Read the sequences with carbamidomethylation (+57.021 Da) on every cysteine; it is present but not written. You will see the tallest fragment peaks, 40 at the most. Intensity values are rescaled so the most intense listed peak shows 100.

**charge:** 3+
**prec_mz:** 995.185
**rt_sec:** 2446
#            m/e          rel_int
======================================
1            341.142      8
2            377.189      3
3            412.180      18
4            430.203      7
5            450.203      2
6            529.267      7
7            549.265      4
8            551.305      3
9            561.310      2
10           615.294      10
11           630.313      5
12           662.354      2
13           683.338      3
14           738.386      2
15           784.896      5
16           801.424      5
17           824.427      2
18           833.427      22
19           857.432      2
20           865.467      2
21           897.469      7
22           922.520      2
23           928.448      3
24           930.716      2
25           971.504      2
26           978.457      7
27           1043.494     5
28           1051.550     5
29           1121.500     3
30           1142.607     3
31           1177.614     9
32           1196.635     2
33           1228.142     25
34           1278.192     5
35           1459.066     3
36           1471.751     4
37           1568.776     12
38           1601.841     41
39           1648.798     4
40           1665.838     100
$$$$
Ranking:
* [+42.0106]-AASSAVTANYVLKPPPFALDALEPHM[+15.9949]SK, probability 90%
Share of listed intensity explained: 86%
Backbone bonds with an ion: 11 of 27
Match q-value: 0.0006
Measured neutral mass: 2982.533 Da
Interpreted peaks: 341.142: b4-H2O, 412.180: b5-H2O, 450.203: internal TANY, 529.267: b6, 615.294: y5, 630.313: b7, 683.338: b8-H2O, 784.896: y14(2+), 801.424: y15-CH4SO(2+), 824.427: y15-H2O(2+), 833.427: y15(2+), 857.432: y7, 865.467: y16-CH4SO(2+), 897.469: y16(2+), 928.448: y8, 978.457: b10, 1043.494: y9, 1177.614: y21(2+), 1228.142: y22(2+), 1471.751: y13, 1568.776: y14, 1601.841: y15-CH4SO, 1648.798: y15-NH3, 1665.838: y15

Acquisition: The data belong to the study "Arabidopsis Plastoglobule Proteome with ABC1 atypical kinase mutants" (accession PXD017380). Sampled organism(s): Arabidopsis thaliana. Experimental condition: strain: Col-0; time: 2.5 weeks growth; medium: soil, 16 hour photoperiod. The protein sample was treated with trypsin for digestion. Recorded on Q Exactive.